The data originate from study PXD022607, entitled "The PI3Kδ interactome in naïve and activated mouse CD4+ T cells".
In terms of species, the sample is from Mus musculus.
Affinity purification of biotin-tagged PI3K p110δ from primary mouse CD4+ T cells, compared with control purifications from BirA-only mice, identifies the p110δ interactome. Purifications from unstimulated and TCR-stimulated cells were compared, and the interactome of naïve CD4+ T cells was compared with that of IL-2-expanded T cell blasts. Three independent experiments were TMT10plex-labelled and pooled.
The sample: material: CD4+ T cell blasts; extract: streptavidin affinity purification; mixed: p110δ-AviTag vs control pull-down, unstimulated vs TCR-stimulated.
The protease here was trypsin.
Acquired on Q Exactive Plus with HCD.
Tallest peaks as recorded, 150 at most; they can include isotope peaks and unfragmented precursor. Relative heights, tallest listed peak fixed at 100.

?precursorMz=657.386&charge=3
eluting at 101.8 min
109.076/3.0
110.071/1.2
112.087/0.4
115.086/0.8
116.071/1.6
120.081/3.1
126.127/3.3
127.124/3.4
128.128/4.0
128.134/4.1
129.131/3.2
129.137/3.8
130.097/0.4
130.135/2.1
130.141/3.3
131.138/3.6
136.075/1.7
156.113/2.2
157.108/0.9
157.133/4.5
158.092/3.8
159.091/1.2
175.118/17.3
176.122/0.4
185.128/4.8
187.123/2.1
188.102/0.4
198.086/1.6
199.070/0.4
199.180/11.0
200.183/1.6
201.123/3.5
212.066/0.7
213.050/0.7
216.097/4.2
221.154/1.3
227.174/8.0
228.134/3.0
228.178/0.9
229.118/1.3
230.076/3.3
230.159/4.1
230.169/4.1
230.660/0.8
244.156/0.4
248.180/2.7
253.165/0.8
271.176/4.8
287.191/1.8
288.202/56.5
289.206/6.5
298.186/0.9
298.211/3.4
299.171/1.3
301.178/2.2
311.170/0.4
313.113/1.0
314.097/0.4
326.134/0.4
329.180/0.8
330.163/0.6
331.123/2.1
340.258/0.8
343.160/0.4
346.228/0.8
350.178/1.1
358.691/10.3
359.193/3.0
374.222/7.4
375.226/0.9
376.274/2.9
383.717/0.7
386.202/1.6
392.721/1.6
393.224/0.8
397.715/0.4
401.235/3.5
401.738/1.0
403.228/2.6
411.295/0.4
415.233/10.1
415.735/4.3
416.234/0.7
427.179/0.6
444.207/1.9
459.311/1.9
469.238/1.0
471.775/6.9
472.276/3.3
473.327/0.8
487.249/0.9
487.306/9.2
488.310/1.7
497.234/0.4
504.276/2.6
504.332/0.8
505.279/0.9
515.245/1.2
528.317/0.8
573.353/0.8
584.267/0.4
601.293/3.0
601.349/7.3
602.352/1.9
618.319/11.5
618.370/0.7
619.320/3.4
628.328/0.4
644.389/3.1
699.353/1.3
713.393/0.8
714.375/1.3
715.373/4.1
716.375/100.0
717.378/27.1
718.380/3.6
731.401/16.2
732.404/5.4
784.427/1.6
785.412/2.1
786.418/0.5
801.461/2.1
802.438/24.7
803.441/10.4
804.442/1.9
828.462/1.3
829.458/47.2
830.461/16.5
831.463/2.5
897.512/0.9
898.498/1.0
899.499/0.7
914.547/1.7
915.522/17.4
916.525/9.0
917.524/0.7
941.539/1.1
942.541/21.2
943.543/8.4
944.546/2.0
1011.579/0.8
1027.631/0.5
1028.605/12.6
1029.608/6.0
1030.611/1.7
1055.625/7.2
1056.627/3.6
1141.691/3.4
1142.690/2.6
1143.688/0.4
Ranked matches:
  (tmt)-GSINDIILIALNTDLR - very high, 99%
Formula: C84[13C]4H153N22[15N]O27
Calculated monoisotopic mass: 1969.1411 Da
Backbone bonds with an ion: 15 of 15
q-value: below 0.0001
Observed mass: 1969.136 Da
Stretches of unproven order: none
Interpreted peaks: R-NH3 immonium at 112.087 | reporter at 126.127 | reporter at 127.124 | reporter at 128.128 | reporter at 128.134 | reporter at 129.131 | reporter at 129.137 | reporter at 130.135 | reporter at 130.141 | reporter at 131.138 | y1-H2O at 157.108 | int(IA-CO) at 157.133 | y1-NH3 at 158.092 | y1 at 175.118 | y1 13C at 176.122 | int(IA) at 185.128 | int(NT-CO) at 188.102 | int(NT-H2O) at 198.086 | int(II-CO) at 199.180 | int(II-CO) 13C at 200.183 | int(SI) at 201.123 | int(NT) at 216.097 | int(II) at 227.174 | int(IN) at 228.134 | int(II) 13C at 228.178 | int(DI) at 229.118 | int(ND) at 230.076 | cleaved tag at 230.169 | y2-NH3 at 271.176 | b1 at 287.191 | y2 at 288.202 | y2 13C at 289.206 | int(LIA) at 298.211 | int(ALN) at 299.171 | int(LNT-H2O) at 311.170 | int(NTD-H2O) at 313.113 | int(LNT) at 329.180 | int(TDL) at 330.163 | int(NTD) at 331.123 | int(IIL) at 340.258 | int(IND) at 343.160 | a2 at 346.228 | b2 at 374.222 | b2 13C at 375.226 | y3-NH3 at 386.202 | y7-H2O²⁺ at 392.721 | y7-H2O²⁺ 13C at 393.224 | y3 at 403.228 | int(ILIA) at 411.295 | int(LNTD) at 444.207 | a3 at 459.311 | y4-NH3 at 487.249 | b3 at 487.306 | b3 13C at 488.310 | y4 at 504.276 | y4 13C at 505.279 | a4 at 573.353 | y5-NH3 at 601.293 | b4 at 601.349 | b4 13C at 602.352 | y5 at 618.319 | y5 13C at 619.320 | b5-NH3 at 699.353 | y6-H2O at 713.393 | y6-NH3 at 714.375 | b5 at 716.375 | b5 13C at 717.378 | b5 13C2 at 718.380 | y6 at 731.401 | y6 13C at 732.404 | y7-H2O at 784.427 | y7-NH3 at 785.412 | y7-NH3 13C at 786.418 | a6 at 801.461 | y7 at 802.438 | y7 13C at 803.441 | y7 13C2 at 804.442 | b6 at 829.458 | b6 13C at 830.461 | b6 13C2 at 831.463 | y8-H2O at 897.512 | y8-NH3 at 898.498 | y8-NH3 13C at 899.499 | a7 at 914.547 | y8 at 915.522 | y8 13C at 916.525 | y8 13C2 at 917.524 | b7 at 942.541 | b7 13C at 943.543 | b7 13C2 at 944.546 | y9-NH3 at 1011.579 | a8 at 1027.631 | y9 at 1028.605 | y9 13C at 1029.608 | y9 13C2 at 1030.611 | b8 at 1055.625 | b8 13C at 1056.627 | y10 at 1141.691 | y10 13C at 1142.690 | y10 13C2 at 1143.688